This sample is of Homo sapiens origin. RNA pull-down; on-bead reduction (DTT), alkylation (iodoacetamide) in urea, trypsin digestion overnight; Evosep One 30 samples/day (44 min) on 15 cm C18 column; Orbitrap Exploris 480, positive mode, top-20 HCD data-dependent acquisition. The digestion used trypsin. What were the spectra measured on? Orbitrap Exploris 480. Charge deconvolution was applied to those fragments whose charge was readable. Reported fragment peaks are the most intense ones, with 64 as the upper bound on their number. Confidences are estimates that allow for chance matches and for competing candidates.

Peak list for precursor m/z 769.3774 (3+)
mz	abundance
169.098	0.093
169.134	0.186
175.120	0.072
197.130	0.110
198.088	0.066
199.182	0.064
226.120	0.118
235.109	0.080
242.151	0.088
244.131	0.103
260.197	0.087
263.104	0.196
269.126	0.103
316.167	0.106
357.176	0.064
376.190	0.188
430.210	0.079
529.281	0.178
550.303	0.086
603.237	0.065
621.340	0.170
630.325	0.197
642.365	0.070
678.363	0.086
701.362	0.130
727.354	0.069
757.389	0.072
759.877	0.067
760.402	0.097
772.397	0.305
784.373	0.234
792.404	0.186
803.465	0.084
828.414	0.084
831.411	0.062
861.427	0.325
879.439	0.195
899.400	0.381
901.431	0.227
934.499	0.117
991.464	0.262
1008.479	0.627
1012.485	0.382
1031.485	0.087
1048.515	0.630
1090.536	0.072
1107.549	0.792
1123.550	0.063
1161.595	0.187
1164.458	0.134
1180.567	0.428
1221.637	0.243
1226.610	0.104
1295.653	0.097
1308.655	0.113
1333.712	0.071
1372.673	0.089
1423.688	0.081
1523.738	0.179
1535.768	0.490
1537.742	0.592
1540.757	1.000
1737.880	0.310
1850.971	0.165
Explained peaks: none made
What it could be: no confident match
Precursor neutral mass: 2305.110 Da